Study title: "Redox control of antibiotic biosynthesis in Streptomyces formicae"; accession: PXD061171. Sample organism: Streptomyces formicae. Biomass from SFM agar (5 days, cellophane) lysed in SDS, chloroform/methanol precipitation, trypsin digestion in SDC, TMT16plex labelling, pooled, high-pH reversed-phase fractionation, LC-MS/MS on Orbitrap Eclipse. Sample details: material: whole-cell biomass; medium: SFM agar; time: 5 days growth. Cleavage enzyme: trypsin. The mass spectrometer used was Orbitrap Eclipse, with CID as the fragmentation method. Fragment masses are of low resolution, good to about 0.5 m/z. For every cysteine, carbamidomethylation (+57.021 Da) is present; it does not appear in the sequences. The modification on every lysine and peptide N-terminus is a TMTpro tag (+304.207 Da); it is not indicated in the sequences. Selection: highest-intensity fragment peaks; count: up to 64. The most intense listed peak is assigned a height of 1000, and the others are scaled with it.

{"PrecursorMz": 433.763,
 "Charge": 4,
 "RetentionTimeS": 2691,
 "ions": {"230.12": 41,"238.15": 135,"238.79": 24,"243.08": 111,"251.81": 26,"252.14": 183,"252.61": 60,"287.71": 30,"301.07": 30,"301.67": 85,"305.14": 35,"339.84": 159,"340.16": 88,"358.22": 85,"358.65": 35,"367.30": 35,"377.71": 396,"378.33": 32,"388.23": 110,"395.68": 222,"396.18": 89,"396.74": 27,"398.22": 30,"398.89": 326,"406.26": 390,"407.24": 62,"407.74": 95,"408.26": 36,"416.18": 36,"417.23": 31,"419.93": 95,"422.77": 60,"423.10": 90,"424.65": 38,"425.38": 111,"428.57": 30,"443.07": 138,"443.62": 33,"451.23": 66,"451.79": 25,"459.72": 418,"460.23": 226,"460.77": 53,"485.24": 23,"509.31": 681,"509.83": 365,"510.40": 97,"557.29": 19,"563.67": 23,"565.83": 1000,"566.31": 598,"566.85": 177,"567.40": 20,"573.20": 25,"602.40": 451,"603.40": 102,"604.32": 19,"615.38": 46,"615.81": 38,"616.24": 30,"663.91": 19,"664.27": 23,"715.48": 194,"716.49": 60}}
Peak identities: y9^3+ 340.16, y6^2+ 367.30, y10^3+ 377.71, a1 378.33, y7^2+ 395.68, b1 406.26, b1 13C 407.24, y12^3+ 443.07, y8^2+ 459.72, y9^2+ 509.31, y10^2+ 565.83, b3 602.40, b3 13C 603.40, y11^2+ 615.38, b4 715.48, b4 13C 716.49
Candidates:
  TPVLVQGHRPAPR: 0.99
Modified residues: only the fixed ones
Elemental formula: C71[13C]7H131N23[15N]2O19
Theoretical neutral mass: 1731.0229 Da
Share of listed intensity explained: 51%
Backbone bonds with an ion: 7 of 12
Protein's organism: Streptomyces formicae
Stretches of unproven order: H8-R13